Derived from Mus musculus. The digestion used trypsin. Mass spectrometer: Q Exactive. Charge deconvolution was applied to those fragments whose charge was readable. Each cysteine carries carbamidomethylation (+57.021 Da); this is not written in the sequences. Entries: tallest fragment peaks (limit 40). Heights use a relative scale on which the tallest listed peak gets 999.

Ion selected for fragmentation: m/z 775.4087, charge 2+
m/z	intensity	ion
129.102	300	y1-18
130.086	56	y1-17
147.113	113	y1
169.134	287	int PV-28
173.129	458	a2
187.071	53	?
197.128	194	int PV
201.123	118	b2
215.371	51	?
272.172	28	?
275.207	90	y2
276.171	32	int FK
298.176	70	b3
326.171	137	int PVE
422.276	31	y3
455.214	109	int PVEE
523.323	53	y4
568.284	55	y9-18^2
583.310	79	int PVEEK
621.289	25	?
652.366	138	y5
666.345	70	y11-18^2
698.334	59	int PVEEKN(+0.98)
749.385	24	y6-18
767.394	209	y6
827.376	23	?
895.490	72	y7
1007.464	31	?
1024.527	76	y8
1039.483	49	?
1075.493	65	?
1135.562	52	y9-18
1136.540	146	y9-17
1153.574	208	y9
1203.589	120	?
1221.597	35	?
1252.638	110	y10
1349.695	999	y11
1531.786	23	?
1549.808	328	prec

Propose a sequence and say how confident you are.
SLPVEEKN(+0.98)ETFKK (firm)

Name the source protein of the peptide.
Ankyrin repeat, SAM and basic leucine zipper domain-containing protein 1 (Asz1, Q8VD46), residues 40 to 52.

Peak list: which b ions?
b2 and b3.